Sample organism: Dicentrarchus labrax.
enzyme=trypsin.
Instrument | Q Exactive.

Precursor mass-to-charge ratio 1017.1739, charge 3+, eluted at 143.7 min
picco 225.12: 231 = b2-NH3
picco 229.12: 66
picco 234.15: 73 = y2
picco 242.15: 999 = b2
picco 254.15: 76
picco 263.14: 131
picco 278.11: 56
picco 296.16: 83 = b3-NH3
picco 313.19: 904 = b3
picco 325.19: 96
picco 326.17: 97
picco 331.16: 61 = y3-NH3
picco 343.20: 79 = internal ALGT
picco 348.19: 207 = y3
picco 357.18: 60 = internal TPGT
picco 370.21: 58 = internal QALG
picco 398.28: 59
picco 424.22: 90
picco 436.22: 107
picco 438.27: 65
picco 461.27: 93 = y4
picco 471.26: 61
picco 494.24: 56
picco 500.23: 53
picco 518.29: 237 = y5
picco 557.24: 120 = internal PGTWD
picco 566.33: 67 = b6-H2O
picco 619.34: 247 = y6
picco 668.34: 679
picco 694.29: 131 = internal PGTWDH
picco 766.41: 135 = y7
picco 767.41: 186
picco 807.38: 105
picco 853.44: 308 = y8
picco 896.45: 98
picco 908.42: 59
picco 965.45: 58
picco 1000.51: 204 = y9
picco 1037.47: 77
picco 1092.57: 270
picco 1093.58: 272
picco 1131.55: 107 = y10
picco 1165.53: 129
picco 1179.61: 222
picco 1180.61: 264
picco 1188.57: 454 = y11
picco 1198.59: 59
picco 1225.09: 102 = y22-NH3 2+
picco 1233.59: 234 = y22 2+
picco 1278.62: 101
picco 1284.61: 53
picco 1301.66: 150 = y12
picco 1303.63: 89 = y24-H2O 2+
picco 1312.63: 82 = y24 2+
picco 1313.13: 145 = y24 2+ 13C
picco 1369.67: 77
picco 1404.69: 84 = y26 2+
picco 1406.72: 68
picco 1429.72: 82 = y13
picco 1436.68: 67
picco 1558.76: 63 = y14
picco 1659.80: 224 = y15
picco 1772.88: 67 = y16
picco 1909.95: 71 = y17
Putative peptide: LQALGTPGTWDHITEQIGMFSFTGLNSK
Conf.: firm
Calculated mass: 3048.5015 Da
Error: -0.5 ppm
Cleavages seen: 20 of 27
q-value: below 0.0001
Source protein: Aspartate aminotransferase (got1, A0A8C4GSH3)
Position in protein: 345-372
Species: Dicentrarchus labrax
Precursor neutral mass: 3048.500 Da
Order taken from the database: L1-Q2, G5-T6, P7-D11, S27-K28